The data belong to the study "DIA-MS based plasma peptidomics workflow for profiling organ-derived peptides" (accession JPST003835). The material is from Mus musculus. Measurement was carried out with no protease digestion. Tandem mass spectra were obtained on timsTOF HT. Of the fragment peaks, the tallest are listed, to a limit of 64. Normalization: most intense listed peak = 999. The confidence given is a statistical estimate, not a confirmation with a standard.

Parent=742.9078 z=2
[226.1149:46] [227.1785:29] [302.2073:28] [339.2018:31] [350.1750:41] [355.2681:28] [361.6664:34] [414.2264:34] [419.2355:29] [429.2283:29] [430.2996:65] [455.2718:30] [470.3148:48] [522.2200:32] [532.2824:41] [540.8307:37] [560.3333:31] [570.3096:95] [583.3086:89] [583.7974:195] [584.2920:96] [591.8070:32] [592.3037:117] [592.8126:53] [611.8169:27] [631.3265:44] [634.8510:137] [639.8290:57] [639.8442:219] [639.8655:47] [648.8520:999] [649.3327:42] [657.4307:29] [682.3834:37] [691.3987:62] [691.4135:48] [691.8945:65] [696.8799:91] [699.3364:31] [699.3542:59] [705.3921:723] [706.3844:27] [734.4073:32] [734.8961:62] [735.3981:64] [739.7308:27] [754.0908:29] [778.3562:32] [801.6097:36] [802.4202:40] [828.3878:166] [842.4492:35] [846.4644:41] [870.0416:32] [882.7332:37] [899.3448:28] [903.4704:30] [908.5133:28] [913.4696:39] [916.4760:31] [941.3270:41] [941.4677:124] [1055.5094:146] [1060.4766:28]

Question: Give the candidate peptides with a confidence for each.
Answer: AIRNDEELNKLLG
Est. probability: 0.99
Lower-ranked matches: none close

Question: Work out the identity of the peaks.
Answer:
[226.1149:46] [none] [227.1785:29] [none] [302.2073:28] [y3] [339.2018:31] [none] [350.1750:41] [b6^2+] [355.2681:28] [internal KLL] [361.6664:34] [none] [414.2264:34] [none] [419.2355:29] [none] [429.2283:29] [none] [430.2996:65] [y4] [455.2718:30] [b4] [470.3148:48] [none] [522.2200:32] [none] [532.2824:41] [none] [540.8307:37] [none] [560.3333:31] [none] [570.3096:95] [none] [583.3086:89] [b10-18^2+] [583.7974:195] [b10-17^2+] [584.2920:96] [none] [591.8070:32] [none] [592.3037:117] [b10^2+] [592.8126:53] [none] [611.8169:27] [none] [631.3265:44] [none] [634.8510:137] [none] [639.8290:57] [none] [639.8442:219] [b11-18^2+] [639.8655:47] [none] [648.8520:999] [b11^2+] [649.3327:42] [none] [657.4307:29] [y6] [682.3834:37] [none] [691.3987:62] [none] [691.4135:48] [none] [691.8945:65] [none] [696.8799:91] [b12-17^2+] [699.3364:31] [b6] [699.3542:59] [none] [705.3921:723] [b12^2+] [706.3844:27] [none] [734.4073:32] [none] [734.8961:62] [none] [735.3981:64] [none] [739.7308:27] [none] [754.0908:29] [none] [778.3562:32] [none] [801.6097:36] [none] [802.4202:40] [none] [828.3878:166] [b7] [842.4492:35] [none] [846.4644:41] [none] [870.0416:32] [none] [882.7332:37] [none] [899.3448:28] [none] [903.4704:30] [none] [908.5133:28] [none] [913.4696:39] [a8] [916.4760:31] [none] [941.3270:41] [none] [941.4677:124] [b8] [1055.5094:146] [b9] [1060.4766:28] [none]

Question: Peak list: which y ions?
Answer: y3, y4 and y6.

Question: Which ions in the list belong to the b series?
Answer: b4, b6, b7, b8, b9, b10, b11 and b12.